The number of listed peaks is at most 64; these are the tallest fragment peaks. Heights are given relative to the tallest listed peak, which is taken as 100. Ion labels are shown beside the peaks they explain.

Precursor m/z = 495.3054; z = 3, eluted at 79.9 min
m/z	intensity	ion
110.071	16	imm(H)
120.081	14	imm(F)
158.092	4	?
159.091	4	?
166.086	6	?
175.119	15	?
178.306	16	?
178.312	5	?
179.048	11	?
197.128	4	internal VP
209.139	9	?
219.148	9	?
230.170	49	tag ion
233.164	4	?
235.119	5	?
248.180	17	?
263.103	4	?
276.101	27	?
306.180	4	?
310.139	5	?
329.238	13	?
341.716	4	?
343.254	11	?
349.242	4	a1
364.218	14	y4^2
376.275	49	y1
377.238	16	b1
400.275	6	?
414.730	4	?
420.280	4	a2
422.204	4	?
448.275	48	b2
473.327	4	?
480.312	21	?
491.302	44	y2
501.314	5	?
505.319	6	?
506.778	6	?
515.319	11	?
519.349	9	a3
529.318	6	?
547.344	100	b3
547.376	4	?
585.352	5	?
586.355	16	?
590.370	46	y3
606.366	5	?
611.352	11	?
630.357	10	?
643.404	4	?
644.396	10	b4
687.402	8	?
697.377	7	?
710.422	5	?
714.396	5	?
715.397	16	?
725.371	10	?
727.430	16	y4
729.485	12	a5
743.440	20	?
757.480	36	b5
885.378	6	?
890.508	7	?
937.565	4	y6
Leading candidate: [TMT6plex]-FAVPLHVDK[TMT6plex]
Estimated confidence: confident, 99%
Other contenders: none in contention
PTMs: a TMT 6/10/11-plex tag on the N-terminus and a TMT 6/10/11-plex tag on K9
Precursor error: -1.4 ppm
Intensity explained: 56%
Bond coverage: 8 of 8
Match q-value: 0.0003
Protein match: Beta,beta-carotene 15,15'-dioxygenase (Bco1, Q9JJS6)
Order not shown by the fragments: none

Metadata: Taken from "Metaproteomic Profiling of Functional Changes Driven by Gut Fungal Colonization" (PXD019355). Source species: Mus musculus. The sample: material: jejunal tissue. The digestion used trypsin. The mass spectrometer used was Orbitrap Fusion Lumos, with HCD as the fragmentation method.